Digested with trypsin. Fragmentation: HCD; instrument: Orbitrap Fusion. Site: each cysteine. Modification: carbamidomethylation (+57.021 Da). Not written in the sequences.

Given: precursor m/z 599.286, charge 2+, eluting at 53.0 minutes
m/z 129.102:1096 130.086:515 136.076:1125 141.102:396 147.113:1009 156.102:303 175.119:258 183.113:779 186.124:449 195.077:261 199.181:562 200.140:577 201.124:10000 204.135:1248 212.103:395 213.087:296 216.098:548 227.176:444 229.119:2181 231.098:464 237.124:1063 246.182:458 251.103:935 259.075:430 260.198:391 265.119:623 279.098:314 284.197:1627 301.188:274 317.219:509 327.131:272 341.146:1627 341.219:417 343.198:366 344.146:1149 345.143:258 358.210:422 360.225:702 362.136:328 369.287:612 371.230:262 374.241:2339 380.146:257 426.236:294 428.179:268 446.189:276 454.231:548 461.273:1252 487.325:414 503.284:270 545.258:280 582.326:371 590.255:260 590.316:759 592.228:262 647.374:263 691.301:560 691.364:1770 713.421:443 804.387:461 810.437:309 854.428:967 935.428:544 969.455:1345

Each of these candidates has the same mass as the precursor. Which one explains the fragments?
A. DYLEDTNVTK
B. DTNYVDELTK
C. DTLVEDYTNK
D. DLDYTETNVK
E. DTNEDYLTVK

Result: D, DLDYTETNVK.

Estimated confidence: 0.99
Marked peaks:
- 147.11: y1
- 246.18: y2
- 360.23: y3
- 461.27: y4
- 590.32: y5
- 691.36: y6
- 854.43: y7
- 969.46: y8
- 229.12: b2
- 344.15: b3
- 129.10: y1-H2O
- 130.09: y1-NH3
- 343.20: y3-NH3
- 201.12: a2
- 213.09: internal TE-H2O
- 216.10: internal TN
- 231.10: internal TE
- 237.12: internal YT-CO
- 251.10: internal DY-CO
- 265.12: internal YT
- 279.10: internal DY
- 327.13: internal ETN-H2O
- 345.14: internal ETN
- 362.14: internal DYT-H2O
- 380.15: internal DYT
- 446.19: internal TETN
- 136.08: imm. Y